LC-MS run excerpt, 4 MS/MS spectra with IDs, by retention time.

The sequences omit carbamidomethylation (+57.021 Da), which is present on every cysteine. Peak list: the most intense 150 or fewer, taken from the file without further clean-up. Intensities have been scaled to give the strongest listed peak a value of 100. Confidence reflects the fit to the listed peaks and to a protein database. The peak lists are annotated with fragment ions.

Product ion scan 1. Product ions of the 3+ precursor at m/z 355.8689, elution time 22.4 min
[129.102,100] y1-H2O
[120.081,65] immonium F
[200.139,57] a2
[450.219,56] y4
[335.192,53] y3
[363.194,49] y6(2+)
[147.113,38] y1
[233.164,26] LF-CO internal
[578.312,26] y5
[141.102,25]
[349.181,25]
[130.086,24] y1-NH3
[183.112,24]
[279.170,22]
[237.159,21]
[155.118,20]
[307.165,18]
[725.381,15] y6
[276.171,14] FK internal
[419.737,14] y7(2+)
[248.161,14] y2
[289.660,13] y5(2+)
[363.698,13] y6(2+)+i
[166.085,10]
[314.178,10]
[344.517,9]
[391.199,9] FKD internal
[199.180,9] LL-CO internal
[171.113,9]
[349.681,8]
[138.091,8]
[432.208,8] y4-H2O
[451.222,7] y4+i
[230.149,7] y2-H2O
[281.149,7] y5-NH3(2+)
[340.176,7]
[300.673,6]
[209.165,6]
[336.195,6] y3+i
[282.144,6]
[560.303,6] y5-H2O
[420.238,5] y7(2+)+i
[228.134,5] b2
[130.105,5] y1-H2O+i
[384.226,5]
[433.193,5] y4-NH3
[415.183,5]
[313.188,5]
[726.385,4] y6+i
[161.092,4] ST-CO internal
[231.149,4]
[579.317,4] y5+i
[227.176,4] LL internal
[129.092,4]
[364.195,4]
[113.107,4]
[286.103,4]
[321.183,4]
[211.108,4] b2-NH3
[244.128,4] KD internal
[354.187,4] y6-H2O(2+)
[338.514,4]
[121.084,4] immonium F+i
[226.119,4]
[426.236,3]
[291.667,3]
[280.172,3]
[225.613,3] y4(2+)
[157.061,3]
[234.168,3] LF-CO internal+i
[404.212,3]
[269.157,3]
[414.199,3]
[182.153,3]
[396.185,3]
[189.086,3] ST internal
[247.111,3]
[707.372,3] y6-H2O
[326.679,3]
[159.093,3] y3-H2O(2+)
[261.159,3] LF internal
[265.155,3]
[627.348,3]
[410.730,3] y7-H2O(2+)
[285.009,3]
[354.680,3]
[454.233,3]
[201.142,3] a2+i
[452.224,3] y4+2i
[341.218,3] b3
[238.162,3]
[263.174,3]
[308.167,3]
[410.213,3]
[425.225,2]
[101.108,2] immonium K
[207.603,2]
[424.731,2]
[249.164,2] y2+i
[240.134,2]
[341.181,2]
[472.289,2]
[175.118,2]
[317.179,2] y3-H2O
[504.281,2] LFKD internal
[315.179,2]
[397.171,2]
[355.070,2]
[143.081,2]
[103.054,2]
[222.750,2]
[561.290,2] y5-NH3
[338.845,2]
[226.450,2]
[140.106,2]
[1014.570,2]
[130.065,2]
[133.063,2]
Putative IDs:
- NLLFKDSTK (99%)
Intensity explained: 66%
Neutral mass: 1064.585 Da

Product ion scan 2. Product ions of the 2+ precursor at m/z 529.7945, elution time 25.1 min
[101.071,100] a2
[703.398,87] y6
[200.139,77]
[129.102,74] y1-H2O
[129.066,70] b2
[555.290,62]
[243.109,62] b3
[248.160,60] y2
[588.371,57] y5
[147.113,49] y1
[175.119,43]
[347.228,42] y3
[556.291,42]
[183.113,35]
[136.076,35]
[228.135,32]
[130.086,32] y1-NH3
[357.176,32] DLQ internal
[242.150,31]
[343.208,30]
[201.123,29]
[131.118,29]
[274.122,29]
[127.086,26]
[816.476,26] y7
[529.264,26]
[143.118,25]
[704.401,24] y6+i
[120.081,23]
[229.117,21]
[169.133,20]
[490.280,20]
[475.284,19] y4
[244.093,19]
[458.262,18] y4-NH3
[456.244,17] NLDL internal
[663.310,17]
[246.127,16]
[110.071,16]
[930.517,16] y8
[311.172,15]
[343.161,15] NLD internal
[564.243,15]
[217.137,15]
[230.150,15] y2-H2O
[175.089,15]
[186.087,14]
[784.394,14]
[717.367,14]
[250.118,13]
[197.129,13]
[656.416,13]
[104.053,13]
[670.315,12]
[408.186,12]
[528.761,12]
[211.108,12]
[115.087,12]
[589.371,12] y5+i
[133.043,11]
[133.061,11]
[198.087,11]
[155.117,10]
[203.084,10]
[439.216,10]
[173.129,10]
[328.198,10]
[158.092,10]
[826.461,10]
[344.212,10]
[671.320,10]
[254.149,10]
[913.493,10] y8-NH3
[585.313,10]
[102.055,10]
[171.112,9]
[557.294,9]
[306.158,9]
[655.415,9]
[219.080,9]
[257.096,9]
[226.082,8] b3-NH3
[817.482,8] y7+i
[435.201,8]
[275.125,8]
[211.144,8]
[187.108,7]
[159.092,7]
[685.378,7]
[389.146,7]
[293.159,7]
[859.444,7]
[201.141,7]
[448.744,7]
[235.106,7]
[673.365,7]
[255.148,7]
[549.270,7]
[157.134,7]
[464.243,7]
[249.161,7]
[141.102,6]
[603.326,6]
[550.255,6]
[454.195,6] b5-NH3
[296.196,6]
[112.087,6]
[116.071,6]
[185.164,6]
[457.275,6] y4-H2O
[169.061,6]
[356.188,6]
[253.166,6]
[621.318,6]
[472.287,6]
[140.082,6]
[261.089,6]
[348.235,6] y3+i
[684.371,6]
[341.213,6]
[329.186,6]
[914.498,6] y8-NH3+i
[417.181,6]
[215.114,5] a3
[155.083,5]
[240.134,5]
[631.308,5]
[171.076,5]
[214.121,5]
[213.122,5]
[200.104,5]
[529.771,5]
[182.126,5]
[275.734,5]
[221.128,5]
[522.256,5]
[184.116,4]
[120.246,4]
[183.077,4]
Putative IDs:
- GANLDLQVTK (99%)
Intensity explained: 38%
Neutral mass: 1057.574 Da

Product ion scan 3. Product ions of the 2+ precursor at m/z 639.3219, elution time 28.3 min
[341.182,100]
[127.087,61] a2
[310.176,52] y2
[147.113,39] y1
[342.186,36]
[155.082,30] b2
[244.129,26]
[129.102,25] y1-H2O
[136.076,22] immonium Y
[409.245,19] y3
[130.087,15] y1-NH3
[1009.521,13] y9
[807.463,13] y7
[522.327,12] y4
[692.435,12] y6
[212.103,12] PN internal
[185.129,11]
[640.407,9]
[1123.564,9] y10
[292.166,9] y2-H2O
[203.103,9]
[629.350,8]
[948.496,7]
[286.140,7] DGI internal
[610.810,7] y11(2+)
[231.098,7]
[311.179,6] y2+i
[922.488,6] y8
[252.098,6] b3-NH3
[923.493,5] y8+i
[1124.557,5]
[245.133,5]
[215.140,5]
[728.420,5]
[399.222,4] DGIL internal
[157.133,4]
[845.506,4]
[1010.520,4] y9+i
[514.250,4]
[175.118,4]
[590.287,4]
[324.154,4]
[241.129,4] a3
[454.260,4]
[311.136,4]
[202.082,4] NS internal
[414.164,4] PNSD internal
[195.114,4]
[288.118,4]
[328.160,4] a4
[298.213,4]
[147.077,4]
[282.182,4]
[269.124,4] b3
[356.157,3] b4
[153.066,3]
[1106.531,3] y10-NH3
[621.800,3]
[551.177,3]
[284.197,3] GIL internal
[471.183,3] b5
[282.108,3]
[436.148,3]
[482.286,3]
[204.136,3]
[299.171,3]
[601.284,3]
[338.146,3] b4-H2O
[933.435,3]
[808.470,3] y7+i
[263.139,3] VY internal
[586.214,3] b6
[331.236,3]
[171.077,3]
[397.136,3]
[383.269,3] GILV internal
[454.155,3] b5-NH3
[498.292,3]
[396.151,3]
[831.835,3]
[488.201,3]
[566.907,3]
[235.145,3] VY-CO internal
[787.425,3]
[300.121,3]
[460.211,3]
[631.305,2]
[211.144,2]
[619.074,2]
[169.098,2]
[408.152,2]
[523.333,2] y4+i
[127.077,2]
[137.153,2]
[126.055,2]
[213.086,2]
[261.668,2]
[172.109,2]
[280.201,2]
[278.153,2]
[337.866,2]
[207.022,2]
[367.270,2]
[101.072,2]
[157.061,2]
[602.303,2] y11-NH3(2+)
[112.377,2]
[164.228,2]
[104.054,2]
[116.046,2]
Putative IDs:
- GPNSDDGILVYK (99%)
Intensity explained: 53%
Neutral mass: 1276.629 Da

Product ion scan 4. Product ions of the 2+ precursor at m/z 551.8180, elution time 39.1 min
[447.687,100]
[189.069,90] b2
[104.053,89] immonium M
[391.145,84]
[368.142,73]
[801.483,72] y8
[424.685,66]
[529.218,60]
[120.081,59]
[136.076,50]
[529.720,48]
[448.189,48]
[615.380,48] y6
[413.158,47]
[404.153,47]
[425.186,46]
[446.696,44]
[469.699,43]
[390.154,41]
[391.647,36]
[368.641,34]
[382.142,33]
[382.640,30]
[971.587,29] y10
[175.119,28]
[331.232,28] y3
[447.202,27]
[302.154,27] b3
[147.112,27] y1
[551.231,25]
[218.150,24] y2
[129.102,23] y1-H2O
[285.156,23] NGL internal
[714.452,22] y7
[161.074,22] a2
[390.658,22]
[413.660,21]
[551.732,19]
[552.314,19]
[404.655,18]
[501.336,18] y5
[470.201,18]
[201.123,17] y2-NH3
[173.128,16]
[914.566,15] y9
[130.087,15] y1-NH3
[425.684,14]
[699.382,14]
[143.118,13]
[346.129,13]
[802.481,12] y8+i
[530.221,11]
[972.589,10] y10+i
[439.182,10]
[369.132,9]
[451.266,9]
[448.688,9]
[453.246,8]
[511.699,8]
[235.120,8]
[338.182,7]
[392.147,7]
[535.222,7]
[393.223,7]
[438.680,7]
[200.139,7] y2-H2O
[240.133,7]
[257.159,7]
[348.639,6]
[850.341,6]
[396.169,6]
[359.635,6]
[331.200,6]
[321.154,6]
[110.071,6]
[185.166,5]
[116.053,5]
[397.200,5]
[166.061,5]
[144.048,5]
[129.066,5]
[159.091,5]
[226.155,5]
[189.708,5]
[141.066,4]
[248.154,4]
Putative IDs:
- MGLSVNGLLAK (99%)
Intensity explained: 30%
Neutral mass: 1101.621 Da

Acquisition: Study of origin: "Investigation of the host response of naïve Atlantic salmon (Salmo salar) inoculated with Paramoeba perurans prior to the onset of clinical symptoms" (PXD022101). The sample material stems from Salmo salar. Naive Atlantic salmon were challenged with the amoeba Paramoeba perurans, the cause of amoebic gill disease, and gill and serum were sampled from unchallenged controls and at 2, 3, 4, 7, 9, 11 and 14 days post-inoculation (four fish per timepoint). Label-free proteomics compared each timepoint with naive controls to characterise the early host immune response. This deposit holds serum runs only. Experimental condition: material: blood serum. The proteins had been digested by trypsin. Instrument: Q Exactive (fragmentation by HCD).